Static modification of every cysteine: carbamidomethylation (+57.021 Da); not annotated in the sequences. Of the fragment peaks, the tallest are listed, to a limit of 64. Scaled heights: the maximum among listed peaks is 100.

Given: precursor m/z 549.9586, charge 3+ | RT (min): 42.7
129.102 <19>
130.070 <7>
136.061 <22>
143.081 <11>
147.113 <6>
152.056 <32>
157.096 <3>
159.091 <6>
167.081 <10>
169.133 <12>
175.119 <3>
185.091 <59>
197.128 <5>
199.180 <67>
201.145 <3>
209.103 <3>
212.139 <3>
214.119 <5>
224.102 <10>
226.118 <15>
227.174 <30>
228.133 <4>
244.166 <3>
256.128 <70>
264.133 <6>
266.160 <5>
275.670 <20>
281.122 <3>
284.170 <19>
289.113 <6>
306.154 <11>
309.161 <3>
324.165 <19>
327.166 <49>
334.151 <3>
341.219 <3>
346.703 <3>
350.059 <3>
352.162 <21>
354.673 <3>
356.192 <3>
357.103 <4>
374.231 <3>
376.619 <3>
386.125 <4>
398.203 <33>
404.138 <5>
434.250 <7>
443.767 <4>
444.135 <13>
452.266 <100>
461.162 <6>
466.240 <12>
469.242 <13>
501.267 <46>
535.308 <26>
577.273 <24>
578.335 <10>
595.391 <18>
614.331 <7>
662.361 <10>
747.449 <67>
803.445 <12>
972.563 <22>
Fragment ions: 147.113 y1 +K; 284.170 y2 +H; 452.266 y4 +PA; 747.449 y7 +PVV; 374.231 y7^2; 972.563 y9 +PQ; 535.308 y10^2 +P; 227.174 b2 +LL; 129.102 y1-18; 266.160 y2-18; 434.250 y4-18; 662.361 y14-98^2; 578.335 b7-98; 803.445 b9-98; 199.180 a2; 306.154 PAH internal
Potential peptides: {"LLAGGS[+79.9663]PPQPVVPAHK": "90%"}
PTMs: phosphorylation on S6; Formula: C72H119N20O22P; Calculated monoisotopic mass: 1646.8545 Da; Error: -0.3 ppm; Matched intensity: 40%; Bond coverage: 7 of 15; Protein: Nucleoporin NUP35 (NUP35, Q8NFH5); Residues: 68-83; Measured neutral mass: 1646.854 Da; Stretches of unproven order: A3-S6, P8-Q9, P10-V12, P13-A14

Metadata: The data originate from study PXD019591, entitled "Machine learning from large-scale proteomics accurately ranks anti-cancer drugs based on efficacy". Taxon: Homo sapiens. The protein sample was treated with trypsin for digestion. Spectra from Q Exactive Plus.